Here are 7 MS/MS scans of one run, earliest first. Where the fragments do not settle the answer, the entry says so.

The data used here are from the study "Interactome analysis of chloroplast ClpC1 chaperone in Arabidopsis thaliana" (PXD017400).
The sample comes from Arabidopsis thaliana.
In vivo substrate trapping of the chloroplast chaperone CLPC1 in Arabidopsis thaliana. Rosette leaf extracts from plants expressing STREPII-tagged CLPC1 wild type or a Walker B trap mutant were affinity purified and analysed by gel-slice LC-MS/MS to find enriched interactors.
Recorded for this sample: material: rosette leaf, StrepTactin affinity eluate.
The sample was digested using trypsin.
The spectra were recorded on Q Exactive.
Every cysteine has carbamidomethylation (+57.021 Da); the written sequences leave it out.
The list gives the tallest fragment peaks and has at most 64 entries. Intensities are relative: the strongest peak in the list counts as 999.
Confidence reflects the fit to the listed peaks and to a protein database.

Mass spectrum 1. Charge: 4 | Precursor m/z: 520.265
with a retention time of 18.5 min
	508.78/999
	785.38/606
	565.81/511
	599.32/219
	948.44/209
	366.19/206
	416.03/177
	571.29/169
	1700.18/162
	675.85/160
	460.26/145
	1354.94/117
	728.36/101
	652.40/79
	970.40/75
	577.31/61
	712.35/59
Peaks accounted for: y8++ at 460.26, y9++ at 508.78, y10++ at 565.81, b5 at 599.32, y12++ at 675.85, b6 at 728.36, b7 at 785.38, b8 at 948.44
Hits:
  ERVVDEGYNPSYGARPLR (prob. 90%)
Modifications: none; Formula: C90H140N28O29; Calculated monoisotopic mass: 2077.0341 Da

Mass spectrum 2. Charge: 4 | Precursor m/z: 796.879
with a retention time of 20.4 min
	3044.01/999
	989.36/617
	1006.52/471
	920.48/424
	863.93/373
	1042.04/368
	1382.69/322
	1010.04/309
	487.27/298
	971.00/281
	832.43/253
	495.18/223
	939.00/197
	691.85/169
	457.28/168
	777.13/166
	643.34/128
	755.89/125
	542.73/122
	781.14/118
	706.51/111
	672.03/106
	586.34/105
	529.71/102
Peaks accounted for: y4 at 487.27, b9++ at 495.18, y5 at 586.34, y12++ at 691.85, y13++ at 755.89, y7 at 832.43, y15++ at 863.93, y16++ at 920.48, y17-CH4SO++ at 939.00, y17++ at 971.00, b9 at 989.36, y18++ at 1006.52, y19-CH4SO++ at 1010.04, y19++ at 1042.04, y12 at 1382.69
Hits:
  HFDGSEDNSLAATLSEKPSQTHM(ox)VVPSQR (prob. 90%)
Modifications: oxidation on M23; Formula: C133H210N40O49S; Calculated monoisotopic mass: 3183.4891 Da; From protein: Trifunctional UDP-glucose 4,6-dehydratase/UDP-4-keto-6-deoxy-D-glucose 3,5-epimerase/UDP-4-keto-L-rhamnose-reductase RHM1 (RHM1, Q9SYM5); Position in protein: 347-375

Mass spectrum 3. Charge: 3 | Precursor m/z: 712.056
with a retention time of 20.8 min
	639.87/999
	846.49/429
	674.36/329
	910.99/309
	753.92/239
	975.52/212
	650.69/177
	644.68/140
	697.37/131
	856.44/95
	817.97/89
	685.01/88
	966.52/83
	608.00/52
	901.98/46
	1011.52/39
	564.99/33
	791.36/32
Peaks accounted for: y11++ at 639.87, b13-NH3++ at 674.36, y12++ at 697.37, y13++ at 753.92, y14++ at 817.97, y15++ at 846.49, b8 at 856.44, y16-H2O++ at 901.98, y16++ at 910.99, y8-NH3 at 966.52, y17++ at 975.52
Hits:
  LAEEGKLDPVVGRQPQIER (prob. 90%)
Modifications: none; Formula: C92H156N28O30; Calculated monoisotopic mass: 2133.1542 Da

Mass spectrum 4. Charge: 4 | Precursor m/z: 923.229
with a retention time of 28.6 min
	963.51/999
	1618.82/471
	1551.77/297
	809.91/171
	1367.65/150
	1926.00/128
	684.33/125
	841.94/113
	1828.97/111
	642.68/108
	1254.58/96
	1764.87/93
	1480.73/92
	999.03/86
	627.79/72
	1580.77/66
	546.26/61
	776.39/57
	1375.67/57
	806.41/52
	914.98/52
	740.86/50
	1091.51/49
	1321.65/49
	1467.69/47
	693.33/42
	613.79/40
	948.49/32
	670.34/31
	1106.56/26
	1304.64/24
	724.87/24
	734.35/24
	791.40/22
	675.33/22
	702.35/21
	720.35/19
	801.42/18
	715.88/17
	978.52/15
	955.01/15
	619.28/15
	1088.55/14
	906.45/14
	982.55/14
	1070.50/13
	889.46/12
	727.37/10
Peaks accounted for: y18+++ at 642.68, y6 at 702.35, b14++ at 734.35, y7 at 801.42, y15++ at 809.91, b9 at 906.45, y17++ at 914.98, y8 at 948.49, y18-NH3++ at 955.01, y18++ at 963.51, y19++ at 999.03, y10-H2O at 1088.55, y10 at 1106.56, b13 at 1304.64, y12 at 1321.65, b14 at 1467.69, b15 at 1580.77, y15 at 1618.82, b17 at 1764.87, y17 at 1828.97, y18 at 1926.00
Hits:
  VNPSSGNLHPTEAYLIAPPIPSLSQSAFVSHYAPK (prob. 90%)
Modifications: none; Formula: C169H257N43O50; Calculated monoisotopic mass: 3688.8889 Da

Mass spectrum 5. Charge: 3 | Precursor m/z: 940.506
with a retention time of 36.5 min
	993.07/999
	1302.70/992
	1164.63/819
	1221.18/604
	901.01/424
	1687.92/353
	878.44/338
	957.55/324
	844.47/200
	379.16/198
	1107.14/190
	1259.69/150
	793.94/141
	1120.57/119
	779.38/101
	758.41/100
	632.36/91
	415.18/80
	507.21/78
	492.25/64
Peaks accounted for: b3 at 379.16, DDIA internal at 415.18, b4 at 492.25, YLDD internal at 507.21, y6 at 632.36, y15++ at 793.94, y16++ at 844.47, y17++ at 901.01, y18++ at 957.55, y19++ at 993.07, y21++ at 1107.14, y22++ at 1164.63, y23++ at 1221.18, y24++ at 1302.70, y16 at 1687.92
Hits:
  SQYLDDIAILTGATVIREEVGLSLDK (prob. 90%)
Modifications: none; Formula: C124H207N31O43; Calculated monoisotopic mass: 2818.4964 Da

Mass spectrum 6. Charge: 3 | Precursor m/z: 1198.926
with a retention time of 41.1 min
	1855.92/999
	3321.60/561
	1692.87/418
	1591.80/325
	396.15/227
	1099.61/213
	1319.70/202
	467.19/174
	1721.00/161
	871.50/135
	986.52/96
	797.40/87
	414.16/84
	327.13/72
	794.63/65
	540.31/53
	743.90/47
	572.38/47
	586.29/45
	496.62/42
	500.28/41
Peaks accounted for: b3 at 327.13, b4-H2O at 396.15, b4 at 414.16, b5-H2O at 467.19, PLTVE internal at 540.31, y8 at 871.50, y9 at 986.52, y10 at 1099.61, y12 at 1319.70, y15 at 1591.80, y16 at 1692.87, y17 at 1855.92, b31 at 3321.60
Hits:
  (pyro)-QSQSAPLTVEEQIMTIYTGTNGYLDGLEIGQVR (prob. 90%)
Modifications: cyclisation to pyroglutamate on the N-terminus; Formula: C156H248N40O55S; Calculated monoisotopic mass: 3593.7559 Da; From protein: ATP synthase subunit alpha, chloroplastic (atpA, P56757); Position in protein: 423-455

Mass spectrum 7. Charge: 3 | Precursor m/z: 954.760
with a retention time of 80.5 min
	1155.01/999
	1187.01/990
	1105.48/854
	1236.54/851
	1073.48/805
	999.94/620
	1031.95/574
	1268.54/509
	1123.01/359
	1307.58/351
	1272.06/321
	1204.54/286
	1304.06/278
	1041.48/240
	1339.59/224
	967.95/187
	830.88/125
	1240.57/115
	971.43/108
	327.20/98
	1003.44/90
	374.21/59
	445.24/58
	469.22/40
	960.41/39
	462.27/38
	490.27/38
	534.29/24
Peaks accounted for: b4 at 327.20, a5 at 462.27, b5 at 490.27, y13++ at 830.88, y16-CH4SO++ at 971.43, y17-CH4SO++ at 999.94, y16++ at 1003.44, y17++ at 1031.95, b10 at 1073.48, y18++ at 1105.48, y19-CH4SO++ at 1155.01, y19++ at 1187.01, y20-CH4SO++ at 1236.54, y20++ at 1268.54, y21-CH4SO++ at 1272.06, y21++ at 1304.06, y22-CH4SO++ at 1307.58, y22++ at 1339.59
Hits:
  ALAAYYFGSEEAM(ox)IRLDM(ox)SEFMER (prob. 40%)
  ALAAYYFGSEEAMIRLDM(ox)SEFM(ox)ER (prob. 35%)
  ALAAYYFGSEEAM(ox)IRLDMSEFM(ox)ER (prob. 10%)
These differ only in where the modification sits.